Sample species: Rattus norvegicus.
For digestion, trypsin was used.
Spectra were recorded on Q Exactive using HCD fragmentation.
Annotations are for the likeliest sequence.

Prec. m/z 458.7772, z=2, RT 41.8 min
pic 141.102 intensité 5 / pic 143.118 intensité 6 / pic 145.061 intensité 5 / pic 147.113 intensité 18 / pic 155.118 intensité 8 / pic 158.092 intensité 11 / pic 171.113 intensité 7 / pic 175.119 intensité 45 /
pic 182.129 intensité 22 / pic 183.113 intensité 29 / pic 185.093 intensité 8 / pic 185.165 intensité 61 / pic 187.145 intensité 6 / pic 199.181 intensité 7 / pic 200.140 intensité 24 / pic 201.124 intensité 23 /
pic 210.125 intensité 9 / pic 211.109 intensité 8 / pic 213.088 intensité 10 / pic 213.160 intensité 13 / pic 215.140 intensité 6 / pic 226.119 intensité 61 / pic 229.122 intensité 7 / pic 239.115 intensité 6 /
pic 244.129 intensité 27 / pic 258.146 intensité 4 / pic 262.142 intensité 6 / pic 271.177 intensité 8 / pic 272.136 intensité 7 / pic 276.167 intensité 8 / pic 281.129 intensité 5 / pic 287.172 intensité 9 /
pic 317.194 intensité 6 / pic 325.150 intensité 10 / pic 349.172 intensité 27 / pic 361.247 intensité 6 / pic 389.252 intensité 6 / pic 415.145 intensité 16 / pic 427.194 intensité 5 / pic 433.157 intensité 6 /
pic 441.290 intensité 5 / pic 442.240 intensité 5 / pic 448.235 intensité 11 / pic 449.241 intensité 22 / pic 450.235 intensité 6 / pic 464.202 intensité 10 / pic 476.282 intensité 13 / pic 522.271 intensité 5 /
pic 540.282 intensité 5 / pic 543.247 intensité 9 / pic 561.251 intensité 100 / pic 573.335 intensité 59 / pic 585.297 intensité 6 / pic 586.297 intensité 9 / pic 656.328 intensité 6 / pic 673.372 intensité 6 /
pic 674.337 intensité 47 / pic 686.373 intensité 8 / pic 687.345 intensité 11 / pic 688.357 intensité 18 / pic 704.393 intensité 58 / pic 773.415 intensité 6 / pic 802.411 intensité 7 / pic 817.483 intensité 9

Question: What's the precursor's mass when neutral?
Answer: The expression (m/z − 1.00728) × 2 evaluates to 915.540 Da.

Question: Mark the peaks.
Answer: 147.113 y1 +K; 361.247 y3 +TI; 704.393 y7; 817.483 y8 +I; 213.160 b2 +VI; 185.165 a2

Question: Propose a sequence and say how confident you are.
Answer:
- VIGSAQTIK (98%)

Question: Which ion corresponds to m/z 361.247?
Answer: At m/z 361.247: y3, corresponding to the last 3 residues (TIK), charge 1+.

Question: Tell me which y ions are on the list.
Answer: y1, y3, y7 and y8.

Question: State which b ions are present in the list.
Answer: b2.